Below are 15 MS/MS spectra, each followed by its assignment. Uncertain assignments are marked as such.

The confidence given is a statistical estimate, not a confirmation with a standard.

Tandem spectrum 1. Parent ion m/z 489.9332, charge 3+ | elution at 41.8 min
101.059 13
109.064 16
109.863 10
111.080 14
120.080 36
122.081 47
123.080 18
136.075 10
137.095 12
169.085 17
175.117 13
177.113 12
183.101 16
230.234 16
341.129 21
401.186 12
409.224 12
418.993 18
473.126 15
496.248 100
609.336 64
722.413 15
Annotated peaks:
* 175.117 = y1 +R
* 496.248 = y4 +SYA
* 609.336 = y5 +L
* 722.413 = y6 +L
* 120.080 = imm. F
* 136.075 = imm. Y
Peptide call: VLDFEAALLSYAR
Chance of being right: 90%
Modifications: none
Mass error: +0.6 ppm
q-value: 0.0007
Taxon: Vibrio cholerae
Stretches of unproven order: V1-A7, S10-A12

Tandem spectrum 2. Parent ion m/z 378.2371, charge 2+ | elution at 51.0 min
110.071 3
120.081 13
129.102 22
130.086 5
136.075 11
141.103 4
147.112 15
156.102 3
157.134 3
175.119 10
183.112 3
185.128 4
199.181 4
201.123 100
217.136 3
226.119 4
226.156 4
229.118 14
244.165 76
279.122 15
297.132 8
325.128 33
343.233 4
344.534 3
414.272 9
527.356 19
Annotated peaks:
* 147.112 = y1 +K
* 244.165 = y2 +P
* 343.233 = y3 +V
* 414.272 = y4 +A
* 527.356 = y5 +L
* 229.118 = b2 +DI
* 129.102 = y1-H2O
* 130.086 = y1-NH3
* 226.156 = y2-H2O
* 201.123 = a2
* 157.134 = LA-CO internal
* 185.128 = LA internal
Peptide call: DILAVPK
Chance of being right: 99%
Modifications: none
Mass error: +1.0 ppm
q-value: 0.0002
Taxon: Vibrio cholerae
Stretches of unproven order: D1-I2

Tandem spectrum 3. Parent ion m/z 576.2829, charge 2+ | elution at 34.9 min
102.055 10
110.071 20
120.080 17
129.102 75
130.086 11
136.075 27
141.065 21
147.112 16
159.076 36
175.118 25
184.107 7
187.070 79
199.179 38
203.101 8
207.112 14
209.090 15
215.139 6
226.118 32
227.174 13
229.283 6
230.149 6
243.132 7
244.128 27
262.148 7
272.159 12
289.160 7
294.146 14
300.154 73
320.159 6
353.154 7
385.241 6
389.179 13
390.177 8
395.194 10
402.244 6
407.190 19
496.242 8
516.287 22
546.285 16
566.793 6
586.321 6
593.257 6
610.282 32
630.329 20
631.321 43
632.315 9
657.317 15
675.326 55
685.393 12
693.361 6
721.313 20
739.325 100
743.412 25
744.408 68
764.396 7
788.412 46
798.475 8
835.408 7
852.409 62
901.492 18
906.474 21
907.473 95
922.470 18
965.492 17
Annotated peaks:
* 147.112 = y1 +K
* 294.146 = y2 +M[+15.9949]
* 395.194 = y3 +T
* 496.242 = y4 +T
* 610.282 = y5 +N
* 739.325 = y6 +E
* 852.409 = y7 +I
* 965.492 = y8 +L
* 187.070 = b2 +GE
* 300.154 = b3 +L
* 129.102 = y1-H2O
* 130.086 = y1-NH3
* 230.149 = y2-CH4SO
* 546.285 = y5-CH4SO
* 593.257 = y5-NH3
* 675.326 = y6-CH4SO
* 721.313 = y6-H2O
* 788.412 = y7-CH4SO
* 901.492 = y8-CH4SO
* 159.076 = a2
* 272.159 = a3
* 102.055 = imm. E
Peptide call: GELIENTTM[+15.9949]K
Chance of being right: 99%
Modifications: oxidation on M9
Mass error: -2.4 ppm
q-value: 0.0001
Taxon: Vibrio cholerae
Stretches of unproven order: G1-E2

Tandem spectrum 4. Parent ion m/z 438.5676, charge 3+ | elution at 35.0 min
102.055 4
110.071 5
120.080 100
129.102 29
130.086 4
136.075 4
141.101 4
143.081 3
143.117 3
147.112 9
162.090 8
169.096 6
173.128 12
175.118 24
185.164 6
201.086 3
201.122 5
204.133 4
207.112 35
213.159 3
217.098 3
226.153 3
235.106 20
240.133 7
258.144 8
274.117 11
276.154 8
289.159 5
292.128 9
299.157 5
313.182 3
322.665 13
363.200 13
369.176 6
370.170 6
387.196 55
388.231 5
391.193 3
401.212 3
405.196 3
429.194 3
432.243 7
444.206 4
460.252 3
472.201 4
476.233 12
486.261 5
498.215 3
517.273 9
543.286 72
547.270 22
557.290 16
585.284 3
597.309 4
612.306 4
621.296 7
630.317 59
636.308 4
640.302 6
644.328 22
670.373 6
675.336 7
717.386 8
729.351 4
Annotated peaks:
* 147.112 = y1 +K
* 276.154 = y2 +E
* 405.196 = y3 +E
* 476.233 = y4 +A
* 547.270 = y5 +A
* 644.328 = y6 +P
* 322.665 = y6 2+
* 557.290 = b5
* 670.373 = b6 +L
* 129.102 = y1-H2O
* 130.086 = y1-NH3
* 258.144 = y2-H2O
* 102.055 = imm. E
Peptide call: IKEADLPAAEEK
Chance of being right: 99%
Modifications: none
Mass error: -4.9 ppm
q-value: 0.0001
Taxon: Vibrio cholerae
Stretches of unproven order: I1-D5

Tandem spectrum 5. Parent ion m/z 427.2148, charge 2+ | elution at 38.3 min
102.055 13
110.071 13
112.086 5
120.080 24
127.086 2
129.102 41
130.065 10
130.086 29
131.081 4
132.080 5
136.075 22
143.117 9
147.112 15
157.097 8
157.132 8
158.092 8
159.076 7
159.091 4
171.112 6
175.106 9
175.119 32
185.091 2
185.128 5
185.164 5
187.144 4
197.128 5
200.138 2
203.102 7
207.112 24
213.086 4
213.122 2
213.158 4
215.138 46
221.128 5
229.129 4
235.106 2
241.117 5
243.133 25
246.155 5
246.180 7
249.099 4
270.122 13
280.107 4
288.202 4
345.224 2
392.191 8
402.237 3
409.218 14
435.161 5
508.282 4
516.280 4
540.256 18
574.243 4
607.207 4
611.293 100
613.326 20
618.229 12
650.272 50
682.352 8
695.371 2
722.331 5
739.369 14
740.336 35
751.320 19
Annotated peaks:
* 175.119 = y1 +R
* 246.155 = y2 +A
* 409.218 = y3 +Y
* 540.256 = y4 +M
* 611.293 = y5 +A
* 740.336 = y6 +E
* 243.133 = b2 +LE
* 158.092 = y1-NH3
* 229.129 = y2-NH3
* 392.191 = y3-NH3
* 722.331 = y6-H2O
* 215.138 = a2
* 207.112 = YA-CO internal
* 235.106 = YA internal
* 102.055 = imm. E
* 112.086 = imm. R-NH3
* 136.075 = imm. Y
Peptide call: LEAMYAR
Chance of being right: 99%
Modifications: none
Mass error: -1.6 ppm
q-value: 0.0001
Taxon: Vibrio cholerae
Stretches of unproven order: none

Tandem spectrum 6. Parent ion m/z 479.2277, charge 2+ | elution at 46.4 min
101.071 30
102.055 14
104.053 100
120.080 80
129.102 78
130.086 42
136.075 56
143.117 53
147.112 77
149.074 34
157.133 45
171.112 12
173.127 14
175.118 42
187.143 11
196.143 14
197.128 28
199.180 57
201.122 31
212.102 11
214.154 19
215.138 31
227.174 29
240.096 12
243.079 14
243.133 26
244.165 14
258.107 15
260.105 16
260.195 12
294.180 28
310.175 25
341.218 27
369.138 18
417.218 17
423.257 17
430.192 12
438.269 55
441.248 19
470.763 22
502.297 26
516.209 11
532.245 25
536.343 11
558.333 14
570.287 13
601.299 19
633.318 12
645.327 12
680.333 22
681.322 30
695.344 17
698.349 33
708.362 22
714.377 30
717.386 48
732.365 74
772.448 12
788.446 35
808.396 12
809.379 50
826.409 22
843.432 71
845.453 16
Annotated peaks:
* 147.112 = y1 +K
* 294.180 = y2 +F
* 441.248 = y3 +F
* 570.287 = y4 +E
* 698.349 = y5 +Q
* 826.409 = y6 +Q
* 260.105 = b2 +MQ
* 129.102 = y1-H2O
* 130.086 = y1-NH3
* 680.333 = y5-H2O
* 681.322 = y5-NH3
* 808.396 = y6-H2O
* 809.379 = y6-NH3
* 243.079 = b2-NH3
* 101.071 = imm. Q
* 102.055 = imm. E
* 104.053 = imm. M
* 120.080 = imm. F
Peptide call: MQQEFFK
Chance of being right: 99%
Modifications: none
Mass error: -1.8 ppm
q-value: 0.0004
Taxon: Vibrio cholerae
Stretches of unproven order: none

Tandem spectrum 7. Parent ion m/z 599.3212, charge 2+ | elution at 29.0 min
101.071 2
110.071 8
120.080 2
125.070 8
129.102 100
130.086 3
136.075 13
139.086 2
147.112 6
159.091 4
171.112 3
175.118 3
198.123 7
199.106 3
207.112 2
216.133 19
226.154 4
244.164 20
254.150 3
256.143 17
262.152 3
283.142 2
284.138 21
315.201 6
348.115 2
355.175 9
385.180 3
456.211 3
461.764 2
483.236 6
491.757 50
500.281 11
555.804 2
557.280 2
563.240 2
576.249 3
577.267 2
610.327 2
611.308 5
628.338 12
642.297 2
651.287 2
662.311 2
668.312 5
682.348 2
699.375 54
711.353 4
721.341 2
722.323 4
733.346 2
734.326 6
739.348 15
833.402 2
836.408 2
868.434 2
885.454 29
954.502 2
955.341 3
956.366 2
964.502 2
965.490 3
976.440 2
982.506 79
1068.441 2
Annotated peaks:
* 147.112 = y1 +K
* 244.164 = y2 +P
* 315.201 = y3 +A
* 500.281 = y5 +GQ
* 628.338 = y6 +Q
* 699.375 = y7 +A
* 885.454 = y8 +W
* 982.506 = y9 +P
* 491.757 = y9 2+
* 555.804 = y10 2+ +K
* 216.133 = b2 +SK
* 129.102 = y1-H2O
* 130.086 = y1-NH3
* 226.154 = y2-H2O
* 611.308 = y6-NH3
* 682.348 = y7-NH3
* 868.434 = y8-NH3
* 198.123 = b2-H2O
* 199.106 = b2-NH3
* 256.143 = PW-CO internal
* 284.138 = PW internal
* 355.175 = PWA internal
* 385.180 = AQGQ internal
* 483.236 = PWAQ internal
* 668.312 = PWAQGQ internal
* 101.071 = imm. Q
* 159.091 = imm. W
Peptide call: SKPWAQGQAPK
Chance of being right: 99%
Modifications: none
Mass error: -2.0 ppm
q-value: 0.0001
Taxon: Vibrio cholerae
Stretches of unproven order: G7-Q8

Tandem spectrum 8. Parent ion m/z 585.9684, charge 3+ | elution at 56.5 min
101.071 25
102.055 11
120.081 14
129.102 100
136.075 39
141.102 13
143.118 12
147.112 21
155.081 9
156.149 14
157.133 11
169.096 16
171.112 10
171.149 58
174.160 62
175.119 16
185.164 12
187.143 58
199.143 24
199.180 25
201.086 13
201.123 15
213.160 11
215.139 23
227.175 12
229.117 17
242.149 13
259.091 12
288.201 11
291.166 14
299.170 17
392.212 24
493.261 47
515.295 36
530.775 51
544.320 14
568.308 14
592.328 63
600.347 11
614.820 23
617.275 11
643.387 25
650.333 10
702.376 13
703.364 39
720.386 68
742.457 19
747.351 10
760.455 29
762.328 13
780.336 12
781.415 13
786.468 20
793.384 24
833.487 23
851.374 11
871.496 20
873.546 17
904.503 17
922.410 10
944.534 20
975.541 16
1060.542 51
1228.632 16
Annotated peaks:
* 147.112 = y1 +K
* 793.384 = y6
* 1060.542 = y9 +PGI
* 530.775 = y9 2+
* 1228.632 = y11 +PA
* 614.820 = y11 2+
* 650.333 = y12 2+ +A
* 199.143 = b2 +VV
* 129.102 = y1-H2O
* 171.149 = a2
* 102.055 = imm. E
Peptide call: VVEEAPAPGITEEMRK
Chance of being right: 90%
Modifications: none
Mass error: -2.2 ppm
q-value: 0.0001
Taxon: Vibrio cholerae
Stretches of unproven order: P6-A7, P8-I10, T11-R15
Likely co-fragmented peptide: TLETDGYAAIQVTTGSK [z=3] - b2 215.139, y3 291.166, y4 392.212, y5 493.261, y6 592.328, b6 617.275, y7 720.386, b7 780.336, b8 851.374, y9 904.503, b9 922.410, y10 975.541

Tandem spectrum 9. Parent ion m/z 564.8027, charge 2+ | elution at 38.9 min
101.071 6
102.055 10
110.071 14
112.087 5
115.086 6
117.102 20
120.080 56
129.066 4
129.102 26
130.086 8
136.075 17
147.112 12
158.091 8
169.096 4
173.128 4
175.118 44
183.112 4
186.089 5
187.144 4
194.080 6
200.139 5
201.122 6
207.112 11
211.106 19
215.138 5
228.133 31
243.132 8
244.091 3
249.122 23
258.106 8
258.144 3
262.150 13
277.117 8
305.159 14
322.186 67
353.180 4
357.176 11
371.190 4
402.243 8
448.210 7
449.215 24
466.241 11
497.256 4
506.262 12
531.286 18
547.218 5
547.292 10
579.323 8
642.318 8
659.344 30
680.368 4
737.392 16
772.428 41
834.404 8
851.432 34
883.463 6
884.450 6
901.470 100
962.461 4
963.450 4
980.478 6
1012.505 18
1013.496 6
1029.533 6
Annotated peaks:
* 175.118 = y1 +R
* 402.243 = y3 +NL
* 531.286 = y4 +E
* 659.344 = y5 +Q
* 772.428 = y6 +L
* 901.470 = y7 +E
* 1029.533 = y8 +Q
* 228.133 = b2 +VQ
* 357.176 = b3 +E
* 158.091 = y1-NH3
* 642.318 = y5-NH3
* 883.463 = y7-H2O
* 884.450 = y7-NH3
* 1012.505 = y8-NH3
* 506.262 = y8-H2O 2+
* 211.106 = b2-NH3
* 200.139 = a2
* 215.138 = EL-CO internal
* 243.132 = EL internal
* 244.091 = EN internal
* 258.106 = QE internal
* 353.180 = QEL-H2O internal
* 371.190 = QEL internal
* 101.071 = imm. Q
* 102.055 = imm. E
* 112.087 = imm. R-NH3
Peptide call: VQELQENLR
Chance of being right: 99%
Modifications: none
Mass error: -2.3 ppm
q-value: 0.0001
Taxon: Vibrio cholerae
Stretches of unproven order: N7-L8

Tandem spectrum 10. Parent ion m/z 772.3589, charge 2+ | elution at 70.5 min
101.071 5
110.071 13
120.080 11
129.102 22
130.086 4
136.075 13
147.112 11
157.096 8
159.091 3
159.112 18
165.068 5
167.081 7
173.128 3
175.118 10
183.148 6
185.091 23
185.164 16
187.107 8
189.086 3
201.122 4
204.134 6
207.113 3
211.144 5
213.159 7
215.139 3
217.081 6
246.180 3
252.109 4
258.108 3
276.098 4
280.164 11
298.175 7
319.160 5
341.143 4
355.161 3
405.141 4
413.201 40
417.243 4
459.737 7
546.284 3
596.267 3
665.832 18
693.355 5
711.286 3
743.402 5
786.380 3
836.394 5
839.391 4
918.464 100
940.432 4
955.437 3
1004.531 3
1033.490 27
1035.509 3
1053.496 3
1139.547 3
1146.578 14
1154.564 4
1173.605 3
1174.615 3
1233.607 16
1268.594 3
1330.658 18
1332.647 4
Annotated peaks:
* 147.112 = y1 +K
* 955.437 = y8
* 1139.547 = y10 +AL
* 1268.594 = y11 +E
* 276.098 = b2 +M[+15.9949]Q
* 405.141 = b3 +E
* 129.102 = y1-H2O
* 130.086 = y1-NH3
* 201.122 = y2-NH3
* 1332.647 = y12-CH4SO
* 341.143 = b3-CH4SO
* 101.071 = imm. Q
Peptide call: M[+15.9949]QEALM[+15.9949]SLMQMAK
Chance of being right: 50%
Other contenders: M[+15.9949]QEALMSLM[+15.9949]QMAK (30%); M[+15.9949]QEALMSLMQM[+15.9949]AK (10%)
Same sequence; the site is what is uncertain.
Taxon: Vibrio cholerae

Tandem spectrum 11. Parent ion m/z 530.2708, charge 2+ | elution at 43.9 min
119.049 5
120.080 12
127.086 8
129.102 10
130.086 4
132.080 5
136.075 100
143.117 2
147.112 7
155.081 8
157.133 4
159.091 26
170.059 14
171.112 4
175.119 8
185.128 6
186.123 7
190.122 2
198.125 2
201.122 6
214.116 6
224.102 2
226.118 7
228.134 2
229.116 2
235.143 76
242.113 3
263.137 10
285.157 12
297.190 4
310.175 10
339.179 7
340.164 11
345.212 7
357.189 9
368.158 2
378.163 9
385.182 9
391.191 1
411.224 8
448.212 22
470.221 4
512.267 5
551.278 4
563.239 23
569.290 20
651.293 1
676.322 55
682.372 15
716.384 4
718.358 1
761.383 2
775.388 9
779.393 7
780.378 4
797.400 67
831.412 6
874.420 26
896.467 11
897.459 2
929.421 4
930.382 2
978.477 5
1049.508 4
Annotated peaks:
* 147.112 = y1 +K
* 310.175 = y2 +Y
* 411.224 = y3 +T
* 512.267 = y4 +T
* 569.290 = y5 +G
* 682.372 = y6 +I
* 797.400 = y7 +D
* 896.467 = y8 +V
* 263.137 = b2 +YV
* 378.163 = b3 +D
* 129.102 = y1-H2O
* 130.086 = y1-NH3
* 551.278 = y5-H2O
* 779.393 = y7-H2O
* 780.378 = y7-NH3
* 235.143 = a2
* 143.117 = IG-CO internal
* 171.112 = IG internal
* 201.122 = DI-CO internal
* 229.116 = DI internal
* 136.075 = imm. Y
Peptide call: YVDIGTTYK
Chance of being right: 99%
Modifications: none
Mass error: -1.3 ppm
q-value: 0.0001
Taxon: Vibrio cholerae
Stretches of unproven order: none

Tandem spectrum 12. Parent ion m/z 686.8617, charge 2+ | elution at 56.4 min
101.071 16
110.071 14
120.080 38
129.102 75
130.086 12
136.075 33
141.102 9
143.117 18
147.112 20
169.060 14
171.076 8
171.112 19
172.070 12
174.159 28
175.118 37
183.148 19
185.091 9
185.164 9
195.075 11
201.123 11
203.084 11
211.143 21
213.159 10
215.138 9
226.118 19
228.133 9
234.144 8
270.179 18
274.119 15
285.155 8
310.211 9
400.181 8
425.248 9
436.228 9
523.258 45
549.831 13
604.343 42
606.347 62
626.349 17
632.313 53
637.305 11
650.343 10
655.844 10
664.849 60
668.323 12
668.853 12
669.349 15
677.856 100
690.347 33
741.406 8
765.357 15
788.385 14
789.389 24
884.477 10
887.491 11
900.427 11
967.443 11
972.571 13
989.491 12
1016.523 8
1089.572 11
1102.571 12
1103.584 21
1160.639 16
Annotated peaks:
* 147.112 = y1 +K
* 690.347 = y6
* 171.112 = b2 +VA
* 285.155 = b3 +N
* 400.181 = b4 +D
* 129.102 = y1-H2O
* 130.086 = y1-NH3
* 626.349 = y6-CH4SO
* 143.117 = a2
* 677.856 = parent-H2O 2+
Peptide call: VANDLGIPADLM[+15.9949]K
Chance of being right: 90%
Modifications: oxidation on M12
Mass error: +1.5 ppm
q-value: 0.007
Taxon: Vibrio cholerae
Stretches of unproven order: V1-A2, L5-I7, P8-M12

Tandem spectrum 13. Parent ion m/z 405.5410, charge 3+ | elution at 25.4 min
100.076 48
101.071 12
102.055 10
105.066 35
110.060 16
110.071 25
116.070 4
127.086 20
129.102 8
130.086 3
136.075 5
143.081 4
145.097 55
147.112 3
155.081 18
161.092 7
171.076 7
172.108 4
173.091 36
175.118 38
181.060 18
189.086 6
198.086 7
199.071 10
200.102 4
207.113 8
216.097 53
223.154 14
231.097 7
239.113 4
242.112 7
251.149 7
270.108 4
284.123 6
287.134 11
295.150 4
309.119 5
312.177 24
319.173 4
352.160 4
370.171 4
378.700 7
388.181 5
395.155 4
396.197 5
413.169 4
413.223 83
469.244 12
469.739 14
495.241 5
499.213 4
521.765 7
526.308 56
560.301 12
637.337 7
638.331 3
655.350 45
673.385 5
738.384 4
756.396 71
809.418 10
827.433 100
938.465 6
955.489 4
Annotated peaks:
* 175.118 = y1 +R
* 312.177 = y2 +H
* 413.223 = y3 +T
* 207.113 = y3 2+
* 526.308 = y4 +I
* 655.350 = y5 +E
* 756.396 = y6 +T
* 378.700 = y6 2+
* 827.433 = y7 +A
* 955.489 = y8 +Q
* 521.765 = y9 2+ +S
* 173.091 = b2 +AT
* 388.181 = b4 +SQ
* 295.150 = y2-NH3
* 396.197 = y3-NH3
* 637.337 = y5-H2O
* 319.173 = y5-H2O 2+
* 738.384 = y6-H2O
* 809.418 = y7-H2O
* 938.465 = y8-NH3
* 469.244 = y8-H2O 2+
* 469.739 = y8-NH3 2+
* 155.081 = b2-H2O
* 242.112 = b3-H2O
* 370.171 = b4-H2O
* 145.097 = a2
* 161.092 = TS-CO internal
* 171.076 = TS-H2O internal
* 172.108 = QA-CO internal
* 189.086 = TS internal
* 198.086 = SQ-H2O internal
* 200.102 = QA internal
* 216.097 = SQ internal
* 231.097 = TE internal
* 239.113 = TH internal
* 287.134 = SQA internal
* 101.071 = imm. Q
* 102.055 = imm. E
* 110.071 = imm. H
Peptide call: ATSQATEITHR
Chance of being right: 99%
Modifications: none
Mass error: -3.2 ppm
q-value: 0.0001
Taxon: Vibrio cholerae
Stretches of unproven order: A1-T2

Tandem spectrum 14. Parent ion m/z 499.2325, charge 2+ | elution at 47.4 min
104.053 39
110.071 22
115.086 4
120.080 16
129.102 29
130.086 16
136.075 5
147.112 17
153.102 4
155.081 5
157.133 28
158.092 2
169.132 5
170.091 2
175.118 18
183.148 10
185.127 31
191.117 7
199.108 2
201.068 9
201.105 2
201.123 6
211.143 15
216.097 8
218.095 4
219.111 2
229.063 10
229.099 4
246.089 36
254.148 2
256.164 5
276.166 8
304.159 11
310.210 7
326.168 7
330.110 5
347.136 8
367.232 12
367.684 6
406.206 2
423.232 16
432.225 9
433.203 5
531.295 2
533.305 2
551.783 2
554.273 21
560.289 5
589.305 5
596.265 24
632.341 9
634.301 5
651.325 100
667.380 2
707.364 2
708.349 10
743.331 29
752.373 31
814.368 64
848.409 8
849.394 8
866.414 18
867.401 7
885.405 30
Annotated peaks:
* 175.118 = y1 +R
* 276.166 = y2 +T
* 423.232 = y3 +F
* 554.273 = y4 +M
* 651.325 = y5 +P
* 326.168 = y5 2+
* 752.373 = y6 +T
* 866.414 = y7 +N
* 246.089 = b2 +MN
* 347.136 = b3 +T
* 158.092 = y1-NH3
* 406.206 = y3-NH3
* 634.301 = y5-NH3
* 367.684 = y6-H2O 2+
* 848.409 = y7-H2O
* 849.394 = y7-NH3
* 229.063 = b2-NH3
* 330.110 = b3-NH3
* 218.095 = a2
* 199.108 = TP internal
* 201.105 = PM-CO internal
* 216.097 = NT internal
* 229.099 = PM internal
* 104.053 = imm. M
* 120.080 = imm. F
Peptide call: MNTPMFTR
Chance of being right: 99%
Modifications: none
Mass error: -1.7 ppm
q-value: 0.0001
Taxon: Vibrio cholerae
Stretches of unproven order: none

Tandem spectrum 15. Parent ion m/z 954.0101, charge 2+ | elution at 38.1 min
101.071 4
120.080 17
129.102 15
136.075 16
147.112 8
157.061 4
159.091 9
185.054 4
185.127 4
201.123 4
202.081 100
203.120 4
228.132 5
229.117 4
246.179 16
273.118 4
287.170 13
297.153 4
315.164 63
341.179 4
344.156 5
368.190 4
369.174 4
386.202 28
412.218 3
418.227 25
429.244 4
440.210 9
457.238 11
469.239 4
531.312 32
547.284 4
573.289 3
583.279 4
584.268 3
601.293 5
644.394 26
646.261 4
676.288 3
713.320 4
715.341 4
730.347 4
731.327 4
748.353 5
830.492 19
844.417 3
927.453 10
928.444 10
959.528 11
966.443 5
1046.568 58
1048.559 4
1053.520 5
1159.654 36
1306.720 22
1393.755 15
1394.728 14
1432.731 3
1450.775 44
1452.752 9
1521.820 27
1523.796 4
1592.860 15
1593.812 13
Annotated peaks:
* 147.112 = y1 +K
* 246.179 = y2 +V
* 418.227 = y4 +GD
* 531.312 = y5 +L
* 644.394 = y6 +I
* 830.492 = y8 +SV
* 959.528 = y9 +E
* 1046.568 = y10 +S
* 1159.654 = y11 +I
* 1306.720 = y12 +F
* 1393.755 = y13 +S
* 1450.775 = y14 +G
* 1521.820 = y15 +A
* 1592.860 = y16 +A
* 202.081 = b2 +SN
* 315.164 = b3 +I
* 386.202 = b4 +A
* 457.238 = b5 +A
* 601.293 = b7 +GS
* 748.353 = b8 +F
* 129.102 = y1-H2O
* 185.054 = b2-NH3
* 297.153 = b3-H2O
* 368.190 = b4-H2O
* 369.174 = b4-NH3
* 440.210 = b5-NH3
* 583.279 = b7-H2O
* 584.268 = b7-NH3
* 730.347 = b8-H2O
* 731.327 = b8-NH3
* 844.417 = b9-NH3
* 287.170 = a3
* 429.244 = a5
* 185.127 = IA internal
* 201.123 = IS internal
* 228.132 = NI internal
* 120.080 = imm. F
Peptide call: SNIAAGSFISESVILGDVK
Chance of being right: 99%
Modifications: none
Mass error: +0.5 ppm
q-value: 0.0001
Taxon: Vibrio cholerae
Stretches of unproven order: S1-N2, S12-V13, G16-D17

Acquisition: The sample derives from Vibrio cholerae O1 biovar El Tor str. N16961. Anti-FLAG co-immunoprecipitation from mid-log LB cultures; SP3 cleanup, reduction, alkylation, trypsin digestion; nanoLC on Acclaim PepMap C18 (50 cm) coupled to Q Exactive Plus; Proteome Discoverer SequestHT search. Conditions of this sample: material: cell lysate immunoprecipitate; genotype: wild type with SPA-tagged vcdP over-expression plasmid; treatment: anti-FLAG pull-down; medium: LB; time: mid-log phase. The proteins underwent trypsin digestion. MS/MS on Q Exactive Plus, fragmentation by HCD.